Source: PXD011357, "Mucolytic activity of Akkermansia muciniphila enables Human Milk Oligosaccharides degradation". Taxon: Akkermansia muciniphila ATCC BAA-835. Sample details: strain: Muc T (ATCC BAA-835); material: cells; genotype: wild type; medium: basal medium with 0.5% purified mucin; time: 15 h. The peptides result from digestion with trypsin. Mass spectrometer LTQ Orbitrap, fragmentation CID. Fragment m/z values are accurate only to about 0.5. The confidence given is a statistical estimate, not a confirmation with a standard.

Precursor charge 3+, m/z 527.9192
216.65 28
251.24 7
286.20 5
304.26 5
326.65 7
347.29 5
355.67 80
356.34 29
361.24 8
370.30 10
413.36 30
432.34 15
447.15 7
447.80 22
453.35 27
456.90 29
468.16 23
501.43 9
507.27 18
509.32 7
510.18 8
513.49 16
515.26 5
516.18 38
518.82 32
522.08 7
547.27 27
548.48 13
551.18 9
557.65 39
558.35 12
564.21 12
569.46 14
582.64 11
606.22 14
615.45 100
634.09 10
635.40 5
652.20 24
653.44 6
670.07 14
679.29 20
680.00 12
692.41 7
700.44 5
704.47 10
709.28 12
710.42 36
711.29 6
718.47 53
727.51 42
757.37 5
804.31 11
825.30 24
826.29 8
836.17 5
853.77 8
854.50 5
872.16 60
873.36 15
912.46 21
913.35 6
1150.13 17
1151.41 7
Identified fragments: 432.34 (y3), 216.65 (y3 2+), 547.27 (y4), 710.42 (y5), 355.67 (y5 2+), 825.30 (y6), 413.36 (y6 2+), 912.46 (y7), 456.90 (y7 2+), 507.27 (y8 2+), 557.65 (y9 2+), 615.45 (y10 2+), 679.29 (y11 2+), 453.35 (y11 3+), 468.16 (b4), 757.37 (b7), 872.16 (b8), 718.47 (b12 2+), 692.41 (y5-H2O), 606.22 (y10-H2O 2+), 551.18 (b5-H2O), 652.20 (b6-H2O), 326.65 (b6-H2O 2+), 370.30 (b7-H2O 2+), 509.32 (b9-H2O 2+), 709.28 (b12-H2O 2+), 522.08 (prec-H2O 3+), 711.29 (y5 isotope), 826.29 (y6 isotope), 913.35 (y7 isotope)
Proposed sequence: (pyro)-QIKDTTSDYDREK
How sure: very strong
Runners-up: none found
Formula: C66H104N18O27; Precursor error: +2.5 ppm; Share of listed intensity explained: 64%; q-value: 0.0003; Organism: Akkermansia muciniphila; Precursor neutral mass: 1580.736 Da